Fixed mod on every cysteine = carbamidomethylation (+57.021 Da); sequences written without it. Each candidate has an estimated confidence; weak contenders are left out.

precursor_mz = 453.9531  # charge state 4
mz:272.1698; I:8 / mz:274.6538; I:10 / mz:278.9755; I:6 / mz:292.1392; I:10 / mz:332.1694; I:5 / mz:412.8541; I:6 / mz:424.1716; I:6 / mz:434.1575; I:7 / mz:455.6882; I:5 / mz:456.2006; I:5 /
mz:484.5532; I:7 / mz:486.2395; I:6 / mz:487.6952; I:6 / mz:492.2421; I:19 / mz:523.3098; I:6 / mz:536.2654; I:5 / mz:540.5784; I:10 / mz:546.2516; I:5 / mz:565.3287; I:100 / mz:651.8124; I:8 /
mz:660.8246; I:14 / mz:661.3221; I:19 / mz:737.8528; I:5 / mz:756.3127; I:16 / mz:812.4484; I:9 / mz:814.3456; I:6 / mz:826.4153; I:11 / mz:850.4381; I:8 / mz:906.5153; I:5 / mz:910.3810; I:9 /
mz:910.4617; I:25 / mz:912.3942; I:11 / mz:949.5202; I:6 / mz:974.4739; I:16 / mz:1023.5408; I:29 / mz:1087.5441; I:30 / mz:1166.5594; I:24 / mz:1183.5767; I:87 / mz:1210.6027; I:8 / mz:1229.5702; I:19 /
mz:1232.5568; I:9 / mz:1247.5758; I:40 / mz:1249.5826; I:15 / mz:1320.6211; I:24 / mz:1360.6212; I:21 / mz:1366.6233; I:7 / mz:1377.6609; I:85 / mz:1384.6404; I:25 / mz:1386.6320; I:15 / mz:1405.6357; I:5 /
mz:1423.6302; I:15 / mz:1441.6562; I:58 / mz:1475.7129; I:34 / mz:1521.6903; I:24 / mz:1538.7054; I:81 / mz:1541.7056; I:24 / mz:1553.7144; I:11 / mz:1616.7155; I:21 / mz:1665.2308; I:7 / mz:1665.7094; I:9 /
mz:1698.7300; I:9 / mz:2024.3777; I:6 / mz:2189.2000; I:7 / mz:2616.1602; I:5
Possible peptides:
- NCPGHCLM(ox)FDHRPR, probability 99%
Formula: C74H113N27O21S3 | Calculated mass: 1811.7766 Da | Matched intensity: 59% | Bond coverage: 9 of 13 | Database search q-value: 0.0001 | Source protein: Threonine--tRNA ligase 1, cytoplasmic (Tars1, Q9D0R2) | Position in protein: 411-424 | Precursor neutral mass: 1811.783 Da | Termini: one end was not made by the enzyme
Peak identities: y(2) at 272.1698; y(4)-NH3(2+) at 274.6538; internal-PGH at 292.1392; y(5)-NH3(2+) at 332.1694; y(4) at 565.3287; y(7)-CH4SO at 910.4617; y(7) at 974.4739; y(8)-CH4SO at 1023.5408; y(8) at 1087.5441; y(9)-CH4SO at 1183.5767; y(9)-H2O at 1229.5702; y(9) at 1247.5758; y(10)-H2O at 1366.6233; y(11)-CH4SO at 1377.6609; y(10) at 1384.6404; y(11)-H2O at 1423.6302; y(11) at 1441.6562; y(12)-NH3 at 1521.6903; y(12) at 1538.7054; y(13) at 1698.7300

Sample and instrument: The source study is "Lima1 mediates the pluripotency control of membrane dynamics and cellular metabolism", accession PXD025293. Organism of origin: Mus musculus. Conditions of this sample: treatment: proximity-dependent biotinylation of Lima1 interactors; extract: anti-biotin antibody enrichment of biotinylated peptides. The peptides come from proteins digested with trypsin. Instrument = timsTOF Pro. Fragment peaks have been charge-reduced to 1+ wherever their charge could be determined.